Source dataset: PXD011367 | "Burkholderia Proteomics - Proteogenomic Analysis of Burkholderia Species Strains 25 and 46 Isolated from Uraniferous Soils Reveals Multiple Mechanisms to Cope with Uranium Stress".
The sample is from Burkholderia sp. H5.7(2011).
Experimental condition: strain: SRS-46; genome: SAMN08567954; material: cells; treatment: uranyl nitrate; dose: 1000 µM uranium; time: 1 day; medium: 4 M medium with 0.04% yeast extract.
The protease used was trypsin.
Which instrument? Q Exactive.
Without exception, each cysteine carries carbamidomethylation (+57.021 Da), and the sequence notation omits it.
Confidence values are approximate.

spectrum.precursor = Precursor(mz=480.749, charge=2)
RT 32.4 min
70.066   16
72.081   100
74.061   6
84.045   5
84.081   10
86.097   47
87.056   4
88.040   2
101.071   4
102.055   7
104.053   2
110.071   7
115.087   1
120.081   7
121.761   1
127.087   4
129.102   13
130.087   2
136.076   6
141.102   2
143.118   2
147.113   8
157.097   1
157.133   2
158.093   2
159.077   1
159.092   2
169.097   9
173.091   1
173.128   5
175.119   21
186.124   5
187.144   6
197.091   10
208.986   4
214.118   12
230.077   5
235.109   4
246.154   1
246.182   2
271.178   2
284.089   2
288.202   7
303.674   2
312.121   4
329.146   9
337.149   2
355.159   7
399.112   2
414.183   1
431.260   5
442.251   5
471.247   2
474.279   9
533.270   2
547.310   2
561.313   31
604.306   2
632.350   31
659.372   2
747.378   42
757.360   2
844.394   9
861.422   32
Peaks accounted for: 175.12 y_1, 288.20 y_2, 474.28 y_3, 561.31 y_4, 632.35 y_5, 747.38 y_6, 861.42 y_7, 214.12 b_2, 329.15 b_3, 158.09 y_1-NH3, 271.18 y_2-NH3, 844.39 y_7-NH3, 197.09 b_2-NH3, 312.12 b_3-NH3, 186.12 a_2, 159.08 int AS, 230.08 int ND, 72.08 Imm-V, 86.10 Imm-L/I, 87.06 Imm-N, 88.04 Imm-D, 159.09 Imm-W
First choice: VNDASWLR (confidence 99%)
Modified residues: none
Monoisotopic mass: 959.4825 Da
Intensity explained: 68%
Order not fixed by the main ion series: none